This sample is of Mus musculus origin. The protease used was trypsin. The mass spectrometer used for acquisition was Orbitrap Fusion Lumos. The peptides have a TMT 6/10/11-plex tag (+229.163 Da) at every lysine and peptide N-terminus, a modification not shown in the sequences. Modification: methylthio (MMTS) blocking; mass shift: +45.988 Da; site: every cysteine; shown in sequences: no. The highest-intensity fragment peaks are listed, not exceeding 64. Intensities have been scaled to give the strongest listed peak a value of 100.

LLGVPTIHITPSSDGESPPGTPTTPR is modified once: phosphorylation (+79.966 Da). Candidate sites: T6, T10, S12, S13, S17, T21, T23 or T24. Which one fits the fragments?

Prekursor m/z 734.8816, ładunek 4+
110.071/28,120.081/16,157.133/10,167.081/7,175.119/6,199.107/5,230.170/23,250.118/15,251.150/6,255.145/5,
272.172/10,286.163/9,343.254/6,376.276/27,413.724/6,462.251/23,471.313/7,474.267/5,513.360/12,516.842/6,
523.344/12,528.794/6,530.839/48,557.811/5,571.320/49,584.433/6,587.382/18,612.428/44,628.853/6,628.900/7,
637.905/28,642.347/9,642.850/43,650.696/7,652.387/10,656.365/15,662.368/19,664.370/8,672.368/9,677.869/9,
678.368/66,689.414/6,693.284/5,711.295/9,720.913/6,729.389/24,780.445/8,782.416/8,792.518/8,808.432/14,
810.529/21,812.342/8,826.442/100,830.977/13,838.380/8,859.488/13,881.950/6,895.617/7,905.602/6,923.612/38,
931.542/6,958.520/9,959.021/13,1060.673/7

The modified site is S17, giving LLGVPTIHITPSSDGES[Phospho]PPGTPTTPR. The ion evidence from b14 2+ at 830.977 and b15 2+ at 859.488 matches a modified S17 and not a modification on S13. Agreement with y9 2+ at 462.251, y7 at 729.389 and y8 at 826.442 is found for S17 but not for T21. S17 accounts for b14 2+ at 830.977 and b15 2+ at 859.488, which S12 cannot do.

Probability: 0.99
Explained peaks:
mz,ion
826.442,y8
571.320,y5
530.839,b8 2+
612.428,b4
923.612,b7
110.071,imm(H)
637.905,b10 2+
729.389,y7
230.170,whole tag
462.251,y9 2+
810.529,b6
587.382,b9 2+
808.432,y8-H2O
830.977,b14 2+
959.021,b17-H3PO4 2+ isotope
859.488,b15 2+
513.360,b3
272.172,y2
286.163,y5 2+
672.368,y6
958.520,b17-H3PO4 2+
792.518,b6-H2O
1060.673,b8
895.617,a7
628.900,b10-H2O 2+
905.602,b7-H2O
343.254,b1
251.150,IH internal
175.119,y1
584.433,a4
413.724,y8 2+
255.145,y2-NH3
199.107,PT internal
474.267,y4